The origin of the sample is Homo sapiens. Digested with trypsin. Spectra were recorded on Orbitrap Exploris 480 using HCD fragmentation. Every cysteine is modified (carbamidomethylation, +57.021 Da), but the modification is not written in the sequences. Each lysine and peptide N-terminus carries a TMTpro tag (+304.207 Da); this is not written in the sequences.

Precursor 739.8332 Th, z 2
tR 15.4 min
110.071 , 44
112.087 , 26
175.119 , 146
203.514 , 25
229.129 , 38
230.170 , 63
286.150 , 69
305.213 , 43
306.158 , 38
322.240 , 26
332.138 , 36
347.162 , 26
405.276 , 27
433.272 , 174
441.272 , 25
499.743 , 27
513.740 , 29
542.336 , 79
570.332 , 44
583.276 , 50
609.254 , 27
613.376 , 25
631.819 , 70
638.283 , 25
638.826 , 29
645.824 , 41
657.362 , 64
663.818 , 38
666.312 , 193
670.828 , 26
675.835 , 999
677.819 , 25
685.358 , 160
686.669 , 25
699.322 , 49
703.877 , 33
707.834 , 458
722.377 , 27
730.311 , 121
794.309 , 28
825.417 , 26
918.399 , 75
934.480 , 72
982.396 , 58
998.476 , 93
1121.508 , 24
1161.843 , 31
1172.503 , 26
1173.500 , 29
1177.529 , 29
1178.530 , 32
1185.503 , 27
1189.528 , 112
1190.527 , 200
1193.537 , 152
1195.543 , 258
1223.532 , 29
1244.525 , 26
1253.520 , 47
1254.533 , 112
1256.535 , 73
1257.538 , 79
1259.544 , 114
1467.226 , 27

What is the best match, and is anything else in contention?
1. QHDM[Oxidation]GHM[Oxidation]MR, probability 98%

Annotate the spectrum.
Imm-H 110.07, Imm-R-NH3 112.09, y1 175.12, tag ion 305.21, y2 306.16, a1 405.28, b1 433.27, b6^2 513.74, a2 542.34, b2 570.33, y5-CH4SO 583.28, a3 657.36, b3 685.36, precursor-CH4SO^2 707.83, y6-CH4SO 730.31, y6 794.31, b5-CH4SO 825.42, y8-CH4SO 982.40, b7 1173.50

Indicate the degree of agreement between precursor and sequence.
Calc. m/z 739.8347, error -2.1 ppm.

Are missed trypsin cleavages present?
The peptide contains none.